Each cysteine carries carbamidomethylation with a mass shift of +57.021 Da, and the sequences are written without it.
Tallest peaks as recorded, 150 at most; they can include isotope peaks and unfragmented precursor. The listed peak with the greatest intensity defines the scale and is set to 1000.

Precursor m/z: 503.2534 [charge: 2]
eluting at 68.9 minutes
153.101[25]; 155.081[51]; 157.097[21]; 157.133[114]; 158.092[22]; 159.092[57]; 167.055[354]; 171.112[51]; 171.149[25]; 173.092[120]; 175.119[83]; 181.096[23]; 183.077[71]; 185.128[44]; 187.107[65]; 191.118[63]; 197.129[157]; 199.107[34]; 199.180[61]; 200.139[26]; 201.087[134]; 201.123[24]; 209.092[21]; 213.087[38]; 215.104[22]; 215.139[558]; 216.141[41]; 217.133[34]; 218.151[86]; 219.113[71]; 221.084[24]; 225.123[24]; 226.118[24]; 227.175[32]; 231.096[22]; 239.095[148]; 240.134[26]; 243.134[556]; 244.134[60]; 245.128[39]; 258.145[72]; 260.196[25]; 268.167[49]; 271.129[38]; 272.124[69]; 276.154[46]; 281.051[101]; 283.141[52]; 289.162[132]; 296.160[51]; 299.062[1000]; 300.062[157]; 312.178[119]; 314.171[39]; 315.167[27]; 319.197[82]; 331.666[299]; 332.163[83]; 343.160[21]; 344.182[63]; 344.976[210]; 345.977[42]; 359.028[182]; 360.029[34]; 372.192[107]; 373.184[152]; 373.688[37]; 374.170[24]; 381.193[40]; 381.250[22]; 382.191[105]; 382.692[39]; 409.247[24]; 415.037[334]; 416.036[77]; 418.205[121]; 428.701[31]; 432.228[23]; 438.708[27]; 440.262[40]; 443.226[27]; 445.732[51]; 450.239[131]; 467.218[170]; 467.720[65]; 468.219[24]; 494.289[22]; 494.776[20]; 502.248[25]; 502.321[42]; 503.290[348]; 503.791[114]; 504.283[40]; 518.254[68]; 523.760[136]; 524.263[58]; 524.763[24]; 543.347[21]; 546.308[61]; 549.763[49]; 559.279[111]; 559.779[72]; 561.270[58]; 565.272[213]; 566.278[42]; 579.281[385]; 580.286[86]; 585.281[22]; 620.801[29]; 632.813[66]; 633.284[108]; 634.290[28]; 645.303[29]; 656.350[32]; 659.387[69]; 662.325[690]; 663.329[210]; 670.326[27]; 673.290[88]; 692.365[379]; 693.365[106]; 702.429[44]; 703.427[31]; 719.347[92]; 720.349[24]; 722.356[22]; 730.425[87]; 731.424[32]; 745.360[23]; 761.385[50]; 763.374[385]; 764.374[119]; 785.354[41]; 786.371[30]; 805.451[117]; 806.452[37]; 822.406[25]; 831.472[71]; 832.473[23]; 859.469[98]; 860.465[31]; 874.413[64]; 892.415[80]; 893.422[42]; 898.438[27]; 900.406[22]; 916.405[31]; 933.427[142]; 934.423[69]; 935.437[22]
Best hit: LETPFEGGR (prob. 99%)
Chemical formula: C44H68N12O15 | Monoisotopic mass: 1004.4927 Da | Precursor error: -0.5 ppm | Backbone bonds with an ion: 7 of 8 | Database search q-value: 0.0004 | From protein: Ribose 5-phosphate isomerase B (rpiB, O67211) | Peptide ends: one end was not made by the enzyme | Residues the ladder does not order: none
What each peak is: 158.092 y1-NH3, 175.119 y1, 215.139 a2, 216.141 a2 isotope, 225.123 b2-H2O, 243.134 b2, 244.134 b2 isotope, 283.141 y5++, 289.162 y3, 331.666 y6++, 344.182 b3, 373.184 y7-H2O++, 373.688 y7-H2O++ isotope, 374.170 int PFE, 382.191 y7++, 382.692 y7++ isotope, 418.205 y4, 565.272 y5, 566.278 y5 isotope, 645.303 y6-NH3, 662.325 y6, 663.329 y6 isotope, 745.360 y7-H2O, 763.374 y7, 764.374 y7 isotope, 874.413 y8-H2O, 892.415 y8, 893.422 y8 isotope

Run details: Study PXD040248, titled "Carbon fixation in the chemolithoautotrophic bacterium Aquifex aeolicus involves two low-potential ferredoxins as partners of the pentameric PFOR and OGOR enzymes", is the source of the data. The sample originates from Aquifex aeolicus. Recorded for this sample: strain: VF5; material: cells; medium: SME mineral medium with thiosulfate under H2/CO2; time: late exponential phase; extract: total protein extract (5% SDS), S-Trap digestion. Peptides were generated by digestion with trypsin. Fragment spectra were generated by HCD and measured on Q Exactive.